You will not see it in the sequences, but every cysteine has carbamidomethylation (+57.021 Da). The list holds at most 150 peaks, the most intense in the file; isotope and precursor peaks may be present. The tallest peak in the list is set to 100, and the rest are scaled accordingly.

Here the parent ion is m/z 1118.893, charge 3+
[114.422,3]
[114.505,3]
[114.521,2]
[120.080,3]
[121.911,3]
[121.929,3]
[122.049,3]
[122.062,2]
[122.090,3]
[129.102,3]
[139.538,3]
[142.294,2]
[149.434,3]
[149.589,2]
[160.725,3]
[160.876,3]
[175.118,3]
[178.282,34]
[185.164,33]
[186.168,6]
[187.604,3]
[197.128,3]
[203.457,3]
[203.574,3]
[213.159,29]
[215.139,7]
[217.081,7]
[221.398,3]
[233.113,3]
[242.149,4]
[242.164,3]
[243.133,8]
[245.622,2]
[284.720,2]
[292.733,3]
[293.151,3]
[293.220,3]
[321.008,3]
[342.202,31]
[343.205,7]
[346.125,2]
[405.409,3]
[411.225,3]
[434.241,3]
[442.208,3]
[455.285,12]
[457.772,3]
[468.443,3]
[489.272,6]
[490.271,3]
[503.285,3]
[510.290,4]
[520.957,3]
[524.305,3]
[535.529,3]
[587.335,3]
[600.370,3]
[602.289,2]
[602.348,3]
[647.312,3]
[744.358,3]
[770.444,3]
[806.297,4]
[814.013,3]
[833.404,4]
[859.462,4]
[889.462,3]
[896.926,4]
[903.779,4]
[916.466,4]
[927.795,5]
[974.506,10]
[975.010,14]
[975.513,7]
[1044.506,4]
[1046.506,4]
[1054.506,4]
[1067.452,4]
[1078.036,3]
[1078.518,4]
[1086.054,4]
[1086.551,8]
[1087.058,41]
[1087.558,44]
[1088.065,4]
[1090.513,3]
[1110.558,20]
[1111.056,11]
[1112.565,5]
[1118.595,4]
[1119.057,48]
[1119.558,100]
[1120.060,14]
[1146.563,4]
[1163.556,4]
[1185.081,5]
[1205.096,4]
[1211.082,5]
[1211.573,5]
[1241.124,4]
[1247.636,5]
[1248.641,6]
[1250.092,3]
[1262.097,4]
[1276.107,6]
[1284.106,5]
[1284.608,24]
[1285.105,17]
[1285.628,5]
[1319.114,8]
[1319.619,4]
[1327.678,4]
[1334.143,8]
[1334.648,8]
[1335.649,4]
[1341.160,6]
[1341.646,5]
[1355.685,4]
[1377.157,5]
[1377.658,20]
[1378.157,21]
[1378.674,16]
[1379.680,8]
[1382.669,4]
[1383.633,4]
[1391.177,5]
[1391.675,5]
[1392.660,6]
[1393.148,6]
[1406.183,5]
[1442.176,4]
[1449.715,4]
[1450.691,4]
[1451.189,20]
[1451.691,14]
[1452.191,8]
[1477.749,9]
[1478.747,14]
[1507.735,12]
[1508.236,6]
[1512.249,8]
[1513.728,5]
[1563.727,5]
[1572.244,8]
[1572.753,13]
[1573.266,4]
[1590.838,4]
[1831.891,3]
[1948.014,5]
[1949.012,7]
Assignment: VIELFSVCTNEDPKDRPSAAHIVEALETDV, 0.90
Molecular formula: C145H232N38O51S
Intensity explained: 18%
Bond coverage: 8 of 29
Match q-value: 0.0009
Protein: Lymphokine-activated killer T-cell-originated protein kinase (PBK, Q96KB5)
Order not fixed by the main ion series: V1-I2, S6-V7, C8-D12, P13-S18, A19-T28, D29-V30
Interpreted peaks: 185.164 a2 | 342.202 b3 | 213.159 b2 | 975.010 y18++ M+1 | 455.285 b4 | 974.506 y18++ | 343.205 b3 M+1 | 975.513 y18++ M+2 | 1949.012 y18 M+1 | 186.168 a2 M+1 | 1377.157 y25++ | 1284.106 y23++ | 1948.014 y18 | 1450.691 y26++ | 1442.176 y26-NH3++ | 1044.506 b18++ | 770.444 b7-H2O | 503.285 int IELF | 120.080 immonium F | 602.348 b5 | 233.113 y2 | 346.125 int ETD

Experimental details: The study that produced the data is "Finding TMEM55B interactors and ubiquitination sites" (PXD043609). organism=Homo sapiens. Conditions of this sample: strain: U2OS; material: cells; genotype: overexpression of TMEM55B-GFP; extract: GFP immunoprecipitation, gel bands. The enzyme used for digestion was trypsin. The instrument was Orbitrap Fusion Lumos, and the fragmentation method was HCD.